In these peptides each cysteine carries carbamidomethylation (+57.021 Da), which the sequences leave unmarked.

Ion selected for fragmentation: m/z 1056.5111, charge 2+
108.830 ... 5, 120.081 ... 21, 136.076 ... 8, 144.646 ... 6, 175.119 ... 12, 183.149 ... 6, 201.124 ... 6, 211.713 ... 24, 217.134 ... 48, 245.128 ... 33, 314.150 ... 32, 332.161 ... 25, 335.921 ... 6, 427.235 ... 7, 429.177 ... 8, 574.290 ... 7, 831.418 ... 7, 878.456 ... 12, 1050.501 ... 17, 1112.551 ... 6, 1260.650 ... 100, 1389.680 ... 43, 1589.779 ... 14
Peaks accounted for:
m/z 175.119: y1
m/z 878.456: y7
m/z 1050.501: y9
m/z 1260.650: y11
m/z 1389.680: y12
m/z 1589.779: y14
m/z 201.124: internal SI
m/z 217.134: internal PF-CO
m/z 245.128: internal PF
m/z 314.150: internal PFS-H2O
m/z 332.161: internal PFS
m/z 120.081: immonium F
m/z 136.076: immonium Y
Top hit: YDPFSIEPLGDMLQSMLR
How sure: strong
Alternative assignments: -
Modified residues: none; Calculated monoisotopic mass: 2111.0067 Da; Mass error: +0.4 ppm; Share of listed intensity explained: 82%; Cleavages seen: 6 of 17; Source protein: Hsp20/alpha crystallin family protein (ibpA3, Q0KA57); Residues: 7-24; Protein's organism: Cupriavidus necator; Neutral mass: 2111.008 Da; Order not shown by the fragments: Y1-F4, S5-I6, P8-L9, G10-D11, M12-L17

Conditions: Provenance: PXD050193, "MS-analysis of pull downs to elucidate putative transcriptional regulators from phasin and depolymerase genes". In terms of species, the sample is from Cupriavidus necator H16. Sample conditions: strain: Re2058/pCB113 (derived from H16); material: promoter pull-down eluate from crude protein extract; medium: mineral salts medium with canola oil and urea; treatment: promoter DNA pull-down. Cleavage enzyme: trypsin. The spectra were recorded on Q Exactive HF. Fragment m/z values are singly charged equivalents where a charge could be assigned, and as recorded otherwise.